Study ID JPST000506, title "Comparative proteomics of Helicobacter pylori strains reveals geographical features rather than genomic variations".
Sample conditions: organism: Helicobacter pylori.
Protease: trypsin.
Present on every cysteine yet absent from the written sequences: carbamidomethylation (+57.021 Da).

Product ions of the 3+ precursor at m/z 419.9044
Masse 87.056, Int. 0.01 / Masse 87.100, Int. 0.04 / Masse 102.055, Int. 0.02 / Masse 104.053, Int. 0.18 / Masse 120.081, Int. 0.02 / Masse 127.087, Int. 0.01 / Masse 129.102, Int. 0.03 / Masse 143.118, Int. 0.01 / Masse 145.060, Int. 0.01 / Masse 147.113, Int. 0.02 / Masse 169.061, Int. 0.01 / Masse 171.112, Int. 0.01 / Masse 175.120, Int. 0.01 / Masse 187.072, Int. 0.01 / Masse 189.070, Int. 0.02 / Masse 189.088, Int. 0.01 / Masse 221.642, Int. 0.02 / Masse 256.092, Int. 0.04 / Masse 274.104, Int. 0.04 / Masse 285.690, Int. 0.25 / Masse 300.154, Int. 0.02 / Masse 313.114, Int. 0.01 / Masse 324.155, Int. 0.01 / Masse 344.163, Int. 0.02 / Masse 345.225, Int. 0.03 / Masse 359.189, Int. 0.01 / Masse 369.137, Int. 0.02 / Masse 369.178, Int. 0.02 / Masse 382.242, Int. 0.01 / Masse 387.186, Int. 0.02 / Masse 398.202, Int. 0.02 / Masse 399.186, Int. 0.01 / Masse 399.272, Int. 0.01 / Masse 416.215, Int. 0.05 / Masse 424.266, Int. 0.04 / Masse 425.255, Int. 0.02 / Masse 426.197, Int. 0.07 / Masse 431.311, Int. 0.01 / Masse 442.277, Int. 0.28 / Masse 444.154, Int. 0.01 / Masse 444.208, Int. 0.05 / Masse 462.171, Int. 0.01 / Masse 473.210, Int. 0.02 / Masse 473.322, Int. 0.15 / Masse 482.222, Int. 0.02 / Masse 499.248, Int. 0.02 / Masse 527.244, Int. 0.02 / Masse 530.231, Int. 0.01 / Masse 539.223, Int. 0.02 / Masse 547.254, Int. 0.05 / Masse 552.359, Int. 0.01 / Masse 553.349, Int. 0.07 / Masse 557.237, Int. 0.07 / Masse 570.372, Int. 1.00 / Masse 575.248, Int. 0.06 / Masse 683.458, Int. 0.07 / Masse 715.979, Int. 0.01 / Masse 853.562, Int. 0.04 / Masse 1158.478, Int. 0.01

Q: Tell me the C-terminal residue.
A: Lysine (K).

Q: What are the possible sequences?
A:
1. MGSEGLIPGLRK: confident, 99%

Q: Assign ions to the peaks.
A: {"147.11": "y1 +K", "473.32": "y4 +GLR", "570.37": "y5 +P", "285.69": "y5²⁺", "683.46": "y6 +I", "853.56": "y8 +GL", "189.07": "b2 +MG", "462.17": "b5 +SEG", "575.25": "b6 +L", "129.10": "y1-H2O", "399.27": "y3-NH3", "553.35": "y5-NH3", "444.15": "b5-H2O", "557.24": "b6-H2O", "547.25": "a6", "143.12": "internal-GL-CO", "145.06": "internal-GS", "169.06": "internal-EG-H2O", "171.11": "internal-GL", "187.07": "internal-EG", "256.09": "internal-GSE-H2O", "274.10": "internal-GSE", "300.15": "internal-EGL", "387.19": "internal-SEGL", "424.27": "internal-PGLR", "102.06": "E immonium", "104.05": "M immonium"}

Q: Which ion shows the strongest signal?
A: Identity of m/z 570.372: y5 - the last 5 residues (PGLRK), charge 1+.

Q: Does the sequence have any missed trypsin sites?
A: 1, after R11.